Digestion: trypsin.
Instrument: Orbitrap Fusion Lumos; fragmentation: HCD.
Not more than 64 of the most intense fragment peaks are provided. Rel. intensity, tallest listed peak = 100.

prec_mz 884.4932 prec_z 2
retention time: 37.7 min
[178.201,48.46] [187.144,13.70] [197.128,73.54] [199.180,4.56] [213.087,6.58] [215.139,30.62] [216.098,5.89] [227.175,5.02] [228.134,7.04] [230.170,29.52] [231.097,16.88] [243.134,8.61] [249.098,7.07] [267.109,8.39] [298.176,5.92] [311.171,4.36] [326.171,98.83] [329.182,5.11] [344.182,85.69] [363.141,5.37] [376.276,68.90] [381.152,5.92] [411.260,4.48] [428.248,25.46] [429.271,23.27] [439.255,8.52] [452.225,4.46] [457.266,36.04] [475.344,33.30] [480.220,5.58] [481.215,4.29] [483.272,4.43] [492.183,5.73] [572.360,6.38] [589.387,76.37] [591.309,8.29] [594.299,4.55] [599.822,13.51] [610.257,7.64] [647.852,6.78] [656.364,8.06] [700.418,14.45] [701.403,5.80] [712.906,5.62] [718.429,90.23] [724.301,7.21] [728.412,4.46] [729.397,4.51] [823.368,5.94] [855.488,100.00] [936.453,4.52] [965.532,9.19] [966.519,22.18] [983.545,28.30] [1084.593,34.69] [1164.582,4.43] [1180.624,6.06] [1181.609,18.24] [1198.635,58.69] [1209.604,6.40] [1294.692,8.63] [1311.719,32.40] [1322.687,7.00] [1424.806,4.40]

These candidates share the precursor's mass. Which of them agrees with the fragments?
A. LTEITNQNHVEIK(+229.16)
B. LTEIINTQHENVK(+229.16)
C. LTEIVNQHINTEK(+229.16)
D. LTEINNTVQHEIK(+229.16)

Candidate B. Totals of matched b and y ions: 8 for A, 16 for B, 8 for C and 8 for D.

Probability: 99%
Fragment matches: y1 +K(+229.16) (376.276), y2 +V (475.344), y3 +N (589.387), y4 +E (718.429), y5 +H (855.488), y6 +Q (983.545), y7 +T (1084.593), y8 +N (1198.635), y8++ (599.822), y9 +I (1311.719), y9++ (656.364), y10 +I (1424.806), y10++ (712.906), b2 +LT (215.139), b3 +E (344.182), b4 +I (457.266), y3-NH3 (572.360), y4-H2O (700.418), y4-NH3 (701.403), y6-H2O (965.532), y6-NH3 (966.519), y6-H2O++ (483.272), y8-H2O (1180.624), y8-NH3 (1181.609), y8-NH3++ (591.309), y9-NH3 (1294.692), y9-NH3++ (647.852), b2-H2O (197.128), b3-H2O (326.171), b4-H2O (439.255), a2 (187.144), a4 (429.271), internal-II-CO (199.180), internal-TE-H2O (213.087), internal-NT (216.098), internal-II (227.175), internal-IN (228.134), internal-TE (231.097), internal-EI (243.134), internal-HE-H2O (249.098), internal-HE (267.109), internal-INT-H2O (311.171), internal-INT (329.182), internal-HEN-H2O (363.141), internal-HEN (381.152), internal-HENV (480.220), internal-NTQH (481.215), whole tag (230.170)